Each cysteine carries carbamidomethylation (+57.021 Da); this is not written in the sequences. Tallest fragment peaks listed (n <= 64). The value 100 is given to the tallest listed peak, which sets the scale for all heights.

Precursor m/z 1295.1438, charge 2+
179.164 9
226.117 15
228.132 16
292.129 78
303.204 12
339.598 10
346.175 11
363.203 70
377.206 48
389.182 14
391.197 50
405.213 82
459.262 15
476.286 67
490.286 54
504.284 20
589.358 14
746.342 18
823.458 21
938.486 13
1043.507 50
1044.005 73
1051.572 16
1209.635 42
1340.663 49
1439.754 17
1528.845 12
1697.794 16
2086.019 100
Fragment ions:
mz,ion
2086.019,y19
405.213,int GAYL
292.129,int GAY
1044.005,y19^2 13C
363.203,a4
476.286,a5
490.286,y4
391.197,b4
1043.507,y19^2
1340.663,y12
377.206,y3
1209.635,y11
823.458,y7
504.284,b5
1439.754,y13
228.132,b3
1051.572,y9
589.358,y5
389.182,int PGAY
938.486,y8
Assignment: VGAYLPGAYEEVMGTLDAYVLTEK
Confidence: 99%
Modified residues: none; Molecular formula: C118H181N25O38S; Calculated mass: 2588.2720 Da; Mass error: +0.4 ppm; Share of listed intensity explained: 88%; Backbone bonds with an ion: 12 of 23; Order taken from the database: V1-A3, P6-E11, G14-T15, A18-Y19, T22-K24

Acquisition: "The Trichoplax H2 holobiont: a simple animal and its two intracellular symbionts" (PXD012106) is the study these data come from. Sample source (organism): Trichoplax sp. H2. Experimental condition: material: whole animals. The peptides result from digestion with trypsin. The instrument in this experiment was Q Exactive; ions were fragmented by HCD.